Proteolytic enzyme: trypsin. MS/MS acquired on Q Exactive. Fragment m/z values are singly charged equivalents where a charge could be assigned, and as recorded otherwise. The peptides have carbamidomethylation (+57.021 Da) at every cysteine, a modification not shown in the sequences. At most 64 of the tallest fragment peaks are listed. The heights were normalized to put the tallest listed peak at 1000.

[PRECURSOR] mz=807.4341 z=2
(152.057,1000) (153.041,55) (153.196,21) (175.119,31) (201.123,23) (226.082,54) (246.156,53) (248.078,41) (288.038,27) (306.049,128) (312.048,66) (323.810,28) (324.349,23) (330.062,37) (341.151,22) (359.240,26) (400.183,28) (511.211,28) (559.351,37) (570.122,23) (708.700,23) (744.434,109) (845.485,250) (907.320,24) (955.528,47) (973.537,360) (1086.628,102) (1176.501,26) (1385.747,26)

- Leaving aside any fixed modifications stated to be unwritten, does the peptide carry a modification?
  Nope.

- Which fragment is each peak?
  175.12 y1, 246.16 y2, 359.24 y3, 559.35 y5, 744.43 y7, 845.49 y8, 973.54 y9, 1086.63 y10, 1385.75 y13, 400.18 b4, 955.53 y9-H2O, 511.21 b5-NH3, 201.12 a2

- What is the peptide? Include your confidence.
  LDGNQLQTGQSLIAR
P(correct): 99%

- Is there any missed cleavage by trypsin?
  No.

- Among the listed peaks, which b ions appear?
  b4.

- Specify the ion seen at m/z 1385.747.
  At m/z 1385.747: y13, corresponding to the last 13 residues (GNQLQTGQSLIAR), charge 1+.